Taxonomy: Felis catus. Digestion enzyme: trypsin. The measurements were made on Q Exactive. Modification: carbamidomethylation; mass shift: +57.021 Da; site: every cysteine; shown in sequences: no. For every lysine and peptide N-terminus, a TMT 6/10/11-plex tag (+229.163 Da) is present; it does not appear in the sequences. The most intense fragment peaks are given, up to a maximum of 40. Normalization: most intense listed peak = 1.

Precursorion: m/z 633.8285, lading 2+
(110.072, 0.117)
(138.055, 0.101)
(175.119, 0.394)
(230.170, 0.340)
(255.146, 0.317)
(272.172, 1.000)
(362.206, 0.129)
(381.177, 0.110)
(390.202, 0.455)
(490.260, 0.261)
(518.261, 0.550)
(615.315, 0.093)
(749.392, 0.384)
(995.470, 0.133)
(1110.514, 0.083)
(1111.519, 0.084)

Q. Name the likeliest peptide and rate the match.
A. CQPPPGEPR 99%

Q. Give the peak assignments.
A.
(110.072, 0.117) unassigned
(138.055, 0.101) unassigned
(175.119, 0.394) y1
(230.170, 0.340) intact tag
(255.146, 0.317) y2-NH3
(272.172, 1.000) y2
(362.206, 0.129) a1
(381.177, 0.110) PPGE internal
(390.202, 0.455) b1
(490.260, 0.261) a2
(518.261, 0.550) b2
(615.315, 0.093) b3
(749.392, 0.384) y7
(995.470, 0.133) b7
(1110.514, 0.083) unassigned
(1111.519, 0.084) unassigned

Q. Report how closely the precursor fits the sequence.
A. The calculated value is m/z 633.8267, and the resulting error is +2.8 ppm.

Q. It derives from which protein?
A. Insulin-like growth factor-binding protein 3 (IGFBP3, A0ABI7X3Y3), residues 96 to 104.

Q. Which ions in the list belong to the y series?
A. y1, y2 and y7.